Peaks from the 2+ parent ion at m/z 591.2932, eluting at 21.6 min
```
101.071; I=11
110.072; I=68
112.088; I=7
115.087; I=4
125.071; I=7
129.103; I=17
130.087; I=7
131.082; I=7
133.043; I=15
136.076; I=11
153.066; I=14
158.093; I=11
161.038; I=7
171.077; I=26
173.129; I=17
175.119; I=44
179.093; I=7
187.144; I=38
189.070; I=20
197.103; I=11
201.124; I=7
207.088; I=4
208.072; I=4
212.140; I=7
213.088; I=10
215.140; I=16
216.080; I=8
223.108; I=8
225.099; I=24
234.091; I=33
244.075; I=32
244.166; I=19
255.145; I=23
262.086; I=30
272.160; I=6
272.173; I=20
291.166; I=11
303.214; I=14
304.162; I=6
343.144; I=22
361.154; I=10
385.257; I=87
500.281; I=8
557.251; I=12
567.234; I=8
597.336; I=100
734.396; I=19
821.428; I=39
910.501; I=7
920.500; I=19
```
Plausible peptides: {"C(cam)TVSHPDLPR": "99%"}
Modified residues: carbamidomethylation on C1; Formula: C49H80N16O16S; Calculated monoisotopic mass: 1180.5659 Da; Precursor error: +5.0 ppm; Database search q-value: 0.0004; Protein: Immunoglobulin heavy constant epsilon (IGHE, A0A9L0S2W4); Residues: 303-312
Fragment ions:
110.07,imm. H
112.09,imm. R-NH3
133.04,a1
158.09,y1-NH3
173.13,internal TV-CO
175.12,y1
197.10,internal SH-CO
201.12,internal TV
207.09,internal SH-H2O
213.09,internal PD
225.10,internal SH
234.09,a2
244.08,b2-H2O
255.15,y2-NH3
262.09,b2
272.17,y2
343.14,b3-H2O
361.15,b3
385.26,y3
500.28,y4
567.23,b5-H2O
597.34,y5
734.40,y6
821.43,y7
920.50,y8

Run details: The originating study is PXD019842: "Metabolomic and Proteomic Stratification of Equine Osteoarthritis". Sample organism: Equus caballus. The digesting enzyme was trypsin. The mass spectrometer was Q Exactive.